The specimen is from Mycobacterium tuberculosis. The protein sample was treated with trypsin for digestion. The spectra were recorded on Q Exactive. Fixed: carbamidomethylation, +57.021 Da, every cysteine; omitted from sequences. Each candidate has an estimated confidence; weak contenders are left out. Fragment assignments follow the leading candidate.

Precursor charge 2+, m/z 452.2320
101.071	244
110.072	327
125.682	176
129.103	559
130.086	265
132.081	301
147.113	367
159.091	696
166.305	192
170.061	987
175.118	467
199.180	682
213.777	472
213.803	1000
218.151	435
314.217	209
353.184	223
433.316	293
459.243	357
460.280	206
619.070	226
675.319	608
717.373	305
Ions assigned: y1 at 147.11, y2 at 218.15, y4 at 460.28, y6 at 717.37, y1-H2O at 129.10, y1-NH3 at 130.09, imm Q at 101.07, imm W at 159.09
Suggested sequence: WEQIEAK (near certain)
Modifications: none
Cleavages seen: 4 of 6
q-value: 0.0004
Stretches of unproven order: E2-Q3, I4-E5